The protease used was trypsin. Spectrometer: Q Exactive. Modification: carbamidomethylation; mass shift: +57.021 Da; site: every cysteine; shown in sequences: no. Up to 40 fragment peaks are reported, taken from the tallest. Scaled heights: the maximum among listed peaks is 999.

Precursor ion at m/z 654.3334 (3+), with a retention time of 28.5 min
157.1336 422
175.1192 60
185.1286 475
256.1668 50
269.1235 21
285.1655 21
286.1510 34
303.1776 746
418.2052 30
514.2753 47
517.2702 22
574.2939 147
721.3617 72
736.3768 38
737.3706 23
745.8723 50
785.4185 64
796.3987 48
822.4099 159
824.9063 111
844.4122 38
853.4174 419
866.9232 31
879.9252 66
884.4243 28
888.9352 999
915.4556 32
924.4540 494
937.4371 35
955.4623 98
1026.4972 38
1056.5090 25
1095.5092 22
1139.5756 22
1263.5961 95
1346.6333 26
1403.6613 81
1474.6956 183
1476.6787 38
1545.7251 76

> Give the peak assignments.
y1: 175.1192
y2: 303.1776
y3: 418.2052
y4: 517.2702
y5: 574.2939
y6: 721.3617
y7: 822.4099
y8: 937.4371
y10: 1095.5092
y12: 1263.5961
y14++: 745.8723
y15++: 796.3987
y16++: 824.9063
y17++: 853.4174
y18++: 888.9352
y19++: 924.4540
b2: 185.1286
b3: 256.1668
b13: 1139.5756
y2-H2O: 285.1655
y2-NH3: 286.1510
y17-H2O++: 844.4122
y18-H2O++: 879.9252
y19-H2O++: 915.4556
a2: 157.1336

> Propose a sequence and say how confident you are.
  IAAGGTARPAGTDTFGVDQR - 0.99

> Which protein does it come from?
NADH-quinone oxidoreductase (nuoG, Q0RRW2), residues 810 to 829.